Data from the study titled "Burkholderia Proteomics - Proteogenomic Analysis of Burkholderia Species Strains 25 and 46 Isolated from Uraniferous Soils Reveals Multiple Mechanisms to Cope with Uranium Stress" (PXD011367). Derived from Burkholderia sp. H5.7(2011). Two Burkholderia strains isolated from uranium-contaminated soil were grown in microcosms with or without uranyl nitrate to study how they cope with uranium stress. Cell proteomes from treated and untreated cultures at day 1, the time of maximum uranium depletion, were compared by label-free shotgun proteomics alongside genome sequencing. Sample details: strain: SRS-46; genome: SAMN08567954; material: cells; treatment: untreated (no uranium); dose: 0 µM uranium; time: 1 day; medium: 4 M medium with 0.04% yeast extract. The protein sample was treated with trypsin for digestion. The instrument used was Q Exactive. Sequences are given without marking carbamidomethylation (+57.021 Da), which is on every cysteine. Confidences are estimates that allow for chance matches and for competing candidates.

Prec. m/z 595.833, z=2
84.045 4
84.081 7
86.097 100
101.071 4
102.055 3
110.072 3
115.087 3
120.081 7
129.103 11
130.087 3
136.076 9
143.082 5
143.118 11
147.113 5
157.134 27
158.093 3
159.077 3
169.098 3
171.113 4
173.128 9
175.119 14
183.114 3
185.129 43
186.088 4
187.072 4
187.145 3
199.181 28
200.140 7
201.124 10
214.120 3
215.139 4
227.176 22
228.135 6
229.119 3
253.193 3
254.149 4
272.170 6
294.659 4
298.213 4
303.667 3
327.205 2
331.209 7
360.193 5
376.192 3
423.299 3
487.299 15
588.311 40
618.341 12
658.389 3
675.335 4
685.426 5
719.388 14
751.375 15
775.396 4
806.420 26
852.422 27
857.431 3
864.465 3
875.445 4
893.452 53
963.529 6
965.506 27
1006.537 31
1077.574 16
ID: IALSSTMGVGVR (confidence 0.99)
Modified residues: none
Calculated mass: 1189.6489 Da
Share of listed intensity explained: 54%
Bonds covered: 9 of 11
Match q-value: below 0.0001
Measured neutral mass: 1189.651 Da
Annotated peaks:
86.097 imm. L/I
157.134 a2
158.093 y1-NH3
173.128 internal LS-CO
175.119 y1
183.114 internal LS-H2O
185.129 b2
201.124 internal LS
214.120 internal GVG
298.213 b3
331.209 y3
487.299 y5
618.341 y6
719.388 y7
806.420 y8
875.445 y9-H2O
893.452 y9
1006.537 y10
1077.574 y11